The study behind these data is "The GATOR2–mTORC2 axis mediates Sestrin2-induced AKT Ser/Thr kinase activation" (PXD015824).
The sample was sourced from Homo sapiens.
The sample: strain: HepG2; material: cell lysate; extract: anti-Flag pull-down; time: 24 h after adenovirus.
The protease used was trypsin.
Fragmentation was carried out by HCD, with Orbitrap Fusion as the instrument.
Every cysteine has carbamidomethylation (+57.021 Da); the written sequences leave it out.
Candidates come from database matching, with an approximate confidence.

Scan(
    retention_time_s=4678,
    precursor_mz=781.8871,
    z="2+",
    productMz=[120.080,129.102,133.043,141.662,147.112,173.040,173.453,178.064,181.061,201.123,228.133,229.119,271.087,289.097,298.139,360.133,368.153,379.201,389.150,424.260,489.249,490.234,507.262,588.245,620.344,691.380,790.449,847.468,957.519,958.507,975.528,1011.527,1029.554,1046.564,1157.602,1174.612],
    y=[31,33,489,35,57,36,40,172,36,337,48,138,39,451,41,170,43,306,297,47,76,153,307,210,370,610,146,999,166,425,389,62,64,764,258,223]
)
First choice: DLCQAQGVALQTMK
How sure: 0.99
Modified residues: only the fixed ones | Formula: C64H111N19O22S2 | Error: +0.3 ppm | Matched intensity: 92% | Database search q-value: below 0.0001 | Species: Homo sapiens | Observed mass: 1561.760 Da | Residues the ladder does not order: D1-L2, T12-M13
Fragment assignments: 129.102 (y1-H2O); 133.043 (C(cam) immonium); 147.112 (y1); 201.123 (a2); 228.133 (int(GVA)); 229.119 (b2); 289.097 (int(CQ)); 360.133 (int(CQA)); 379.201 (y3); 389.150 (b3); 489.249 (y4-H2O); 490.234 (y4-NH3); 507.262 (y4); 588.245 (b5); 620.344 (y5); 691.380 (y6); 790.449 (y7); 847.468 (y8); 957.519 (y9-H2O); 958.507 (y9-NH3); 975.528 (y9); 1046.564 (y10); 1157.602 (y11-NH3); 1174.612 (y11)